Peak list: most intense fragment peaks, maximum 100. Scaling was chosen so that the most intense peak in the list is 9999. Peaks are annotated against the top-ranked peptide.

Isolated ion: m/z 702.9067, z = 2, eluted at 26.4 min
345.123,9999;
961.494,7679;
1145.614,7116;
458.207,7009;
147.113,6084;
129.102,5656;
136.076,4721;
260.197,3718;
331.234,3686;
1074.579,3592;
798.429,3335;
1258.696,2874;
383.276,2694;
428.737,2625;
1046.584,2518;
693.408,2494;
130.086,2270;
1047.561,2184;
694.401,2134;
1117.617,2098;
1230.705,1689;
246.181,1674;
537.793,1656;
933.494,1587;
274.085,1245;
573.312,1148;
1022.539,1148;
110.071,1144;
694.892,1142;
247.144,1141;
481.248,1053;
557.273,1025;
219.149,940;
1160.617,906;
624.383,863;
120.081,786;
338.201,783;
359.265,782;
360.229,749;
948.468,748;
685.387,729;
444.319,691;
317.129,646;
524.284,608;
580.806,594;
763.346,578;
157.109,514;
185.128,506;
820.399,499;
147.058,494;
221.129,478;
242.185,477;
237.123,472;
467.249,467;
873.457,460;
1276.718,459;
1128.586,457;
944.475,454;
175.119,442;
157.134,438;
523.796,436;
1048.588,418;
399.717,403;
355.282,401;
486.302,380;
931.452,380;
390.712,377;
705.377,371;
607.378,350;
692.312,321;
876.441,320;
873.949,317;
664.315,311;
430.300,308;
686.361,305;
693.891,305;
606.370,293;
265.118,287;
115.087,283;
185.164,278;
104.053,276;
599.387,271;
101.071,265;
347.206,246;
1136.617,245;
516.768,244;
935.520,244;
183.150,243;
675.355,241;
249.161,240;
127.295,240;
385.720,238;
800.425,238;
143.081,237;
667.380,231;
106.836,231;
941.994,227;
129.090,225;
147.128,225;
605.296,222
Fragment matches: 147.113: y1 +K | 260.197: y2 +L | 331.234: y3 +A | 444.319: y4 +I | 607.378: y5 +Y | 1022.539: y9 | 383.276: b3 +RIL | 624.383: b6 +PGS | 798.429: b7 +C(pam) | 399.717: b7^2 | 961.494: b8 +Y | 481.248: b8^2 | 1074.579: b9 +I | 537.793: b9^2 | 1145.614: b10 +A | 573.312: b10^2 | 1258.696: b11 +L | 129.102: y1-H2O | 130.086: y1-NH3 | 242.185: y2-H2O | 1117.617: y10-H2O | 606.370: b6-H2O | 390.712: b7-H2O^2 | 944.475: b8-NH3 | 1128.586: b10-NH3 | 355.282: a3 | 933.494: a8 | 1046.584: a9 | 1230.705: a11 | 157.134: int. IA-CO | 185.128: int. IA | 692.312: int. PGSC(pam)YI | 136.076: imm Y
Peptide call: RILPGSC(pam)YIALK (0.90)
PTMs: propionamide on C7
Molecular formula: C64H109N17O16S
Calculated mass: 1403.7959 Da
Error: +2.1 ppm
Bond coverage: 7 of 11
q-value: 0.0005
Source protein: UDP-N-acetylmuramoyl-L-alanyl-D-glutamate--2,6-diaminopimelate ligase (murE, B2UPL3)
Taxon: Akkermansia muciniphila

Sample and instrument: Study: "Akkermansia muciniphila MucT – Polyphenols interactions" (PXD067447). Sample species: Akkermansia muciniphila ATCC BAA-835. The sample: strain: MucT (ATCC BAA-835); material: cells; medium: basal medium; treatment: vehicle control; time: 12 h. The digestion used trypsin. Spectra were recorded on Orbitrap Exploris 480 using HCD fragmentation.